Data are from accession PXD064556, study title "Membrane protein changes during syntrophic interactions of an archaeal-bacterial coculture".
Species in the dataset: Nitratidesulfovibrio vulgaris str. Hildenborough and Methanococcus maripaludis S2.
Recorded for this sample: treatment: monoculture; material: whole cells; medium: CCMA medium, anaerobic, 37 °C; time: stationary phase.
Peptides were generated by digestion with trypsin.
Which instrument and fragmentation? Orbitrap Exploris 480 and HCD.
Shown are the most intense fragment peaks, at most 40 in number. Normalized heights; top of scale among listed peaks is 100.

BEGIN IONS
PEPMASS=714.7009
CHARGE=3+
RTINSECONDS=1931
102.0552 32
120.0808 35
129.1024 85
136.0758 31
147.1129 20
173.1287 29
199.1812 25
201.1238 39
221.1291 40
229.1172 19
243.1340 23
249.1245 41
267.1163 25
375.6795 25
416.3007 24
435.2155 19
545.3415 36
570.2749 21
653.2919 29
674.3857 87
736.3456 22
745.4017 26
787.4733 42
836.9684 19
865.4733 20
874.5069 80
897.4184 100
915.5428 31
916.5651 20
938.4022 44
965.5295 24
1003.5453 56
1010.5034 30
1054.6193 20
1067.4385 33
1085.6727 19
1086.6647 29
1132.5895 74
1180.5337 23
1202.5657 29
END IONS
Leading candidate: M(ox)FKTEPFIEESIEEIRK
Match probability: 99%
Other possibilities: none
Modifications: oxidation on M1 | Elemental formula: C96H152N22O31S | Backbone bonds with an ion: 11 of 16 | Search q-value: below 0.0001 | From protein: GMP synthase [glutamine-hydrolyzing] subunit B (guaAB, Q6LYU3) | Protein positions: 1-17 | Organism: Methanococcus maripaludis | Neutral mass: 2141.081 Da | Order taken from the database: M1-E5, I15-R16
Fragment assignments: 102.0552 -> Imm-E, 120.0808 -> Imm-F, 129.1024 -> y1-H2O, 147.1129 -> y1, 173.1287 -> int(SI-CO), 201.1238 -> int(SI), 243.1340 -> int(IE), 267.1163 -> a2, 375.6795 -> b6++, 416.3007 -> y3, 545.3415 -> y4, 570.2749 -> b9++, 653.2919 -> b5, 674.3857 -> y5, 745.4017 -> y12++, 787.4733 -> y6, 874.5069 -> y7, 897.4184 -> b7, 1003.5453 -> y8, 1010.5034 -> b8, 1132.5895 -> y9